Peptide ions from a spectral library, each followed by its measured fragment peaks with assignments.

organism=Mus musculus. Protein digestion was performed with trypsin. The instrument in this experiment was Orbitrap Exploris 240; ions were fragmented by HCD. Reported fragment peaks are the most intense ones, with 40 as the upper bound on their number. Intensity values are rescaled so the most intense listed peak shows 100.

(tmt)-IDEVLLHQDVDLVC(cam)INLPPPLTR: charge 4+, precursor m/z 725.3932
m=110.070 h=14 immonium H
m=133.041 h=14 immonium C(cam)
m=175.116 h=5 y1
m=228.099 h=6
m=228.109 h=7
m=230.166 h=6 intact tag
m=246.123 h=8
m=292.177 h=8 y5 2+
m=334.100 h=4
m=340.702 h=5 y6 2+
m=388.161 h=4 internal-C(cam)IN
m=433.292 h=8
m=458.180 h=5 internal-QDVD
m=486.295 h=13 y4
m=525.306 h=8 b7 2+
m=534.320 h=5
m=546.326 h=11
m=566.320 h=7 y5-NH3
m=583.346 h=28 y5
m=589.333 h=11 b8 2+
m=595.238 h=5
m=646.847 h=22 b9 2+
m=663.372 h=4 y6-NH3
m=680.396 h=73 y6
m=686.382 h=8 b4
m=696.378 h=9 b10 2+
m=753.891 h=100 b11 2+
m=793.480 h=11 y7
m=796.435 h=10
m=799.467 h=18 b5
m=810.431 h=27 b12 2+
m=859.965 h=6 b13 2+
m=894.478 h=9
m=907.517 h=8 y8
m=912.547 h=23 b6
m=1018.507 h=7
m=1049.604 h=5 b7
m=1292.665 h=8
m=1293.662 h=14
m=1964.969 h=5
Match confidence: 99%